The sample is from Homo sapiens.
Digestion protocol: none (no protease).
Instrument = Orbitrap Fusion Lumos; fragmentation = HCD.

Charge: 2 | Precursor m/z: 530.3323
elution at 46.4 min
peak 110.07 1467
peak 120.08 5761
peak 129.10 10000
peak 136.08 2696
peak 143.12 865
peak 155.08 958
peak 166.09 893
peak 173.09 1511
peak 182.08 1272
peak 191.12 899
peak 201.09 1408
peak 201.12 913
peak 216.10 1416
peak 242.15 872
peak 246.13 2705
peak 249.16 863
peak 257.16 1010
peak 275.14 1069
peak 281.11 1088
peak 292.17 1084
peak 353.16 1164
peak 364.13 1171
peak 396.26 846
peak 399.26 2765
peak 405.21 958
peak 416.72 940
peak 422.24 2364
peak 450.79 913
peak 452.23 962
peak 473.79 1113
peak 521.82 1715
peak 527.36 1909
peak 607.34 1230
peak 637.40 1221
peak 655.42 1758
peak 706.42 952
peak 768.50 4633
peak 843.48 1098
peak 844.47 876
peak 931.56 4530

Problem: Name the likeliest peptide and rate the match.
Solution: KYIQKPGLL [very strong, 99%]

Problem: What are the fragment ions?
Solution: {"136.08": "imm Y", "275.14": "b2-NH3", "292.17": "b2", "396.26": "internal KPGL", "399.26": "y4", "405.21": "internal YIQ", "521.82": "precursor-NH3 2+", "527.36": "y5", "655.42": "y6", "768.50": "y7", "931.56": "y8"}

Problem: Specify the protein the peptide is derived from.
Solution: Membrane progestin receptor alpha (PAQR7, Q86WK9), residues 193 to 201.